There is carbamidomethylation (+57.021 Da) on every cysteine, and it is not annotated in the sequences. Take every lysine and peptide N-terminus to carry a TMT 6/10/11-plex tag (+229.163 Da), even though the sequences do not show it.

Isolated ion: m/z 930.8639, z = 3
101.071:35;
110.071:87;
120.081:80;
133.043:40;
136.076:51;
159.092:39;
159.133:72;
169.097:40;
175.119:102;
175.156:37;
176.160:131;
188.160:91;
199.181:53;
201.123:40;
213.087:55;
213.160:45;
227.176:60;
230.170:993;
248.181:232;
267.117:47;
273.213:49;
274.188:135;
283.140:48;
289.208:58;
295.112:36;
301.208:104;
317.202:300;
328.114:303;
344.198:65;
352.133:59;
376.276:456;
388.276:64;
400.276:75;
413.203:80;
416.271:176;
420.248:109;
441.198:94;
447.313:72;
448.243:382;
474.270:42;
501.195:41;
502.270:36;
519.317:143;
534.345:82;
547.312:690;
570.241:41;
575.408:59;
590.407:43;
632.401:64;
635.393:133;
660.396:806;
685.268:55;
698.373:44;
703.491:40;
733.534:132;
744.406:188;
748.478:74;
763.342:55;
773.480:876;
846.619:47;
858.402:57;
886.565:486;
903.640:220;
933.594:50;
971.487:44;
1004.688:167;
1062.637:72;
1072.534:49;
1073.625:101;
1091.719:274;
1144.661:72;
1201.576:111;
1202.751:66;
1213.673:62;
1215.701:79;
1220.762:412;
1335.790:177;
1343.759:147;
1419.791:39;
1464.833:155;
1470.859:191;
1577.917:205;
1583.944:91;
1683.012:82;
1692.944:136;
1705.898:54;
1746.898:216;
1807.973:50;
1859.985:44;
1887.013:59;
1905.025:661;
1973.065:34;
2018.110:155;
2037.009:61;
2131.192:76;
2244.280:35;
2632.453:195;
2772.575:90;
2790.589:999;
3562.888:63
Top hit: SMVILLPDDIEDESTGLKK
Confidence: very strong
Monoisotopic mass: 2789.5705 Da
Error: -0.2 ppm
Intensity explained: 68%
Backbone bonds with an ion: 18 of 18
Source protein: Leukocyte elastase inhibitor (SERPINB1, P30740)
Position in protein: 227-245
Protein's organism: Homo sapiens
Specificity: one end was not made by the enzyme
Order taken from the database: none
Annotation:
376.276  y1
733.534  y2
846.619  y3
903.640  y4
1004.688  y5
1091.719  y6
1220.762  y7
1335.790  y8
1464.833  y9
1577.917  y10
1692.944  y11
1807.973  y12
1905.025  y13
2018.110  y14
2131.192  y15
2244.280  y16
317.202  b1
448.243  b2
547.312  b3
660.396  b4
773.480  b5
886.565  b6
1213.673  b9
1202.751  y7-H2O
1887.013  y13-H2O
289.208  a1
420.248  a2
519.317  a3
632.401  a4
2790.589  prec
199.181  int. IL-CO
213.087  int. PD
213.160  int. VI
227.176  int. IL
328.114  int. PDD
441.198  int. LPDD
570.241  int. PDDIE
685.268  int. PDDIED
230.170  intact tag

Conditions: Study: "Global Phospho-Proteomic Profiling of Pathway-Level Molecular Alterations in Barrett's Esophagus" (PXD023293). Sample: Homo sapiens. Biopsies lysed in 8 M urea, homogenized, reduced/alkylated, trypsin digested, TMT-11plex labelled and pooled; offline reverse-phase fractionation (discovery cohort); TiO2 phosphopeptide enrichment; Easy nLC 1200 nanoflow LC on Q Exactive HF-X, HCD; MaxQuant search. enzyme=trypsin. Analysis was carried out on Q Exactive HF-X. These are deconvoluted peaks, so an ion of higher charge, the precursor included, can appear at its 1+ m/z.